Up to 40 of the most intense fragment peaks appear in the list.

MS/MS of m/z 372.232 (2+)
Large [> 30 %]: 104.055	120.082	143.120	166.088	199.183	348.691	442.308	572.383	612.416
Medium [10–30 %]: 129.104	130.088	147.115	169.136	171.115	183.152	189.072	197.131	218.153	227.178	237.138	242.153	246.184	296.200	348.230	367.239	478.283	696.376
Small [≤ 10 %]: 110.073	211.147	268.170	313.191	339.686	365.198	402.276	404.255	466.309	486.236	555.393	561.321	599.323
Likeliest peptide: MGLPVVK
ID confidence: 0.99
Modifications: none
Molecular formula: C34H62N8O8S
Calculated monoisotopic mass: 742.4411 Da
Intensity explained: 41%
Bonds covered: 5 of 6
Identified fragments:
y_1+	147.115
y_2+	246.184
y_4+	442.308
y_5+	555.393
y_6+	612.416
b_2+	189.072
y_1-H2O+	129.104
y_1-NH3+	130.088
internal GLP	268.170
internal PVV	296.200
internal GLPV	367.239
imm. M	104.055

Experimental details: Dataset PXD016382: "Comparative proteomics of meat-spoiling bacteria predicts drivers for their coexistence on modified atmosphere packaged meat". Conditions of this sample: material: bacterial cells; medium: meat simulation medium; time: exponential growth phase. The proteins underwent trypsin digestion. Spectra were recorded on Q Exactive HF-X using HCD fragmentation.